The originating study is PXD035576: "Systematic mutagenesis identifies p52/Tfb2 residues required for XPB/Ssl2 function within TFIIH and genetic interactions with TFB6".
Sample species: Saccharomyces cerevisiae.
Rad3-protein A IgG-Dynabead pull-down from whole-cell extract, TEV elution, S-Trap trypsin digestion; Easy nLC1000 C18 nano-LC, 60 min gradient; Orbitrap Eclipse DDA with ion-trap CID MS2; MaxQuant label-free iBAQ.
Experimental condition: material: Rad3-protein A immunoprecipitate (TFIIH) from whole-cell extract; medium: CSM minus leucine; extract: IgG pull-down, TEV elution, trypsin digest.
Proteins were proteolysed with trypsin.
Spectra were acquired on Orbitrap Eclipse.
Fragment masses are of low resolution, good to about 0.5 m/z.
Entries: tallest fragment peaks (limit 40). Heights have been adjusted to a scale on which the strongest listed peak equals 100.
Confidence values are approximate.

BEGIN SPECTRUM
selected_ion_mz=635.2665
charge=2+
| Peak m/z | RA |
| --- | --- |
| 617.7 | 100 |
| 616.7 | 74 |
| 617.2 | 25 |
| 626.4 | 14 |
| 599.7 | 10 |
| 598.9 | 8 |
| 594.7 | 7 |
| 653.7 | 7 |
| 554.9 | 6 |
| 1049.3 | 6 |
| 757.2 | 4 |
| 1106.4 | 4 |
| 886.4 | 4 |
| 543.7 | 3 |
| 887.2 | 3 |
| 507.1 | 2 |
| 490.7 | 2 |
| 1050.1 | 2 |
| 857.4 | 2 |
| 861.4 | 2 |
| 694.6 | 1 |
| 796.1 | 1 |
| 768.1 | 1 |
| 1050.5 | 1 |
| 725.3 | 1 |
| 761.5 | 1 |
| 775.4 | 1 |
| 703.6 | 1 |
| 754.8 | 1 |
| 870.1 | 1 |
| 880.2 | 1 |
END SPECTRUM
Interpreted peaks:
- p-H2O++, 626.4
- y9+, 1049.3
- y7+, 757.2
- y10+, 1106.4
- y8+, 886.4
Ranked matches:
  YGYEDSGSTYK [0.90]
Modifications: none
Error: -1.0 ppm
Share of listed intensity explained: 11%
Bonds covered: 4 of 10
Protein: Mediator of RNA polymerase II transcription subunit 17 (SRB4, P32569)
Taxon: Saccharomyces cerevisiae
Observed mass: 1268.518 Da
Stretches of unproven order: D5-K11